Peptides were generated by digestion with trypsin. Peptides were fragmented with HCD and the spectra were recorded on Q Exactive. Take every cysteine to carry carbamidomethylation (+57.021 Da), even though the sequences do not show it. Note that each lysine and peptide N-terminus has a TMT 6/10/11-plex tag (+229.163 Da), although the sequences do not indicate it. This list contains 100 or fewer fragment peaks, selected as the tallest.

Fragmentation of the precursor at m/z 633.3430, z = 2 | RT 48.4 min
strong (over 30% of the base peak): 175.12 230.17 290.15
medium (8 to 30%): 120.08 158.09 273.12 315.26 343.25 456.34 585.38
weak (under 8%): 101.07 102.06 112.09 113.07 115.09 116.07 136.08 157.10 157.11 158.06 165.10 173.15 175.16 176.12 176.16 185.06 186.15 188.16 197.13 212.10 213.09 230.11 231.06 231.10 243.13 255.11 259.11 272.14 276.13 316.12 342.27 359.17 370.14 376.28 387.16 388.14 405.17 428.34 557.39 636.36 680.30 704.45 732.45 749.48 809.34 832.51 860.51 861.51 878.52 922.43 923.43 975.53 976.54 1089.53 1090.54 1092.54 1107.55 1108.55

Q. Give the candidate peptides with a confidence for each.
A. LSRFENDR
Probability: 90%

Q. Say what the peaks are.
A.
m/z 175.12: y1
m/z 290.15: y2
m/z 680.30: y5
m/z 923.43: y7
m/z 343.25: b1
m/z 976.54: b6
m/z 157.11: y1-H2O
m/z 158.09: y1-NH3
m/z 272.14: y2-H2O
m/z 273.12: y2-NH3
m/z 387.16: y3-NH3
m/z 315.26: a1
m/z 102.06: immonium E
m/z 112.09: immonium R-NH3
m/z 120.08: immonium F
m/z 230.17: intact tag

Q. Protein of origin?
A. AP-1 complex subunit mu-1 (Ap1m1, P35585), residues 244 to 251.